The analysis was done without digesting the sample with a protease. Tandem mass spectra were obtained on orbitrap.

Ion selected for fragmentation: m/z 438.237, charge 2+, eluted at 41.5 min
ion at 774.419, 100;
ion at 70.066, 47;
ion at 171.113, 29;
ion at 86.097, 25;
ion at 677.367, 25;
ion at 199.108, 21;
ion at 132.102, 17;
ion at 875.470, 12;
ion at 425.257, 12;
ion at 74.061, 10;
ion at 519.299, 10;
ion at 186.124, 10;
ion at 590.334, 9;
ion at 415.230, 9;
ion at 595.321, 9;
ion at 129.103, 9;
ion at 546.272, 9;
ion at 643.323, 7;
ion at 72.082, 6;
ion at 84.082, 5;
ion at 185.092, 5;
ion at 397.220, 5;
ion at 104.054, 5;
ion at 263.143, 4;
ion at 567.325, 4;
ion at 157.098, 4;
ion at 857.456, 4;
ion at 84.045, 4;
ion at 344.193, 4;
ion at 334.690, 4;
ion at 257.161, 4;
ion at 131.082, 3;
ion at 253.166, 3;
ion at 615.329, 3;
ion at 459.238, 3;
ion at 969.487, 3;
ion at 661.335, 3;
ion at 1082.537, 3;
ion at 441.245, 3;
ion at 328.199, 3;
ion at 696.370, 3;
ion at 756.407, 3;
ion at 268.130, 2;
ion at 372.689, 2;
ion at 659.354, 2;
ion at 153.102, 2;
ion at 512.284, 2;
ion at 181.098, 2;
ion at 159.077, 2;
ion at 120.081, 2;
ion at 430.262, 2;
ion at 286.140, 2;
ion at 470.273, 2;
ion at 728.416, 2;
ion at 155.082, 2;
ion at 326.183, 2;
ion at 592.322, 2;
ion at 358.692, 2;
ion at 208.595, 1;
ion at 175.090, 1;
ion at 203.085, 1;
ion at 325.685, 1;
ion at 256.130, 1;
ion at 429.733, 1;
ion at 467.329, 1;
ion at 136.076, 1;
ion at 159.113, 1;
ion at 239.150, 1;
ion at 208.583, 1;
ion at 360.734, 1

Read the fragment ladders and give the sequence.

Precursor m/z 438.237 at 2+ works out to 874.459 Da neutral mass.

y ladder from the C-terminus, baseline water + proton = 19.018:
y1 132.102: +113.084 = L/I
y2 263.143: +131.041 = M
y(n) 519.299: +256.156 = possibly K + Q (order not shown)
y(n) 590.334: +71.035 = A
y(n) 677.367: +87.033 = S
y(n) 774.419: +97.052 = P
From the last y ion up to MH+: 101.05 = T

b series, read from the N-terminus, starting from a proton (1.007):
b2 199.108: +198.101 = possibly P + T (order not shown)
b3 286.140: +87.032 = S

From these steps alone: TPSA[256.156 Da]ML. Each L may be isoleucine.

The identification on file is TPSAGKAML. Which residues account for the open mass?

256.156 Da is GKA, whose residues add up to 256.154.
Peptide mass: 874.458 Da (calculated).

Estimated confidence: confident
Identified fragments:
y1	132.102
y2	263.143
y5	519.299
y6	590.334
y7	677.367
y8	774.419
b2	199.108
b3	286.140
b8++	372.689
y7-H2O	659.354
y8-H2O	756.407
b2-H2O	181.098
b3-H2O	268.130
b7-H2O	595.321
a1	74.061
a2	171.113
parent	875.470
SA-CO internal	131.082
PS-CO internal	157.098
SA internal	159.077
AM-CO internal	175.090
PS internal	185.092
GK internal	186.124
AM internal	203.085
PSA internal	256.130
AGK internal	257.161
AGKA internal	328.199
SAGK internal	344.193
PSAGK internal	441.245
PSAGKA internal	512.284
immonium P	70.066
immonium K-NH3	84.082
immonium L/I	86.097
immonium M	104.054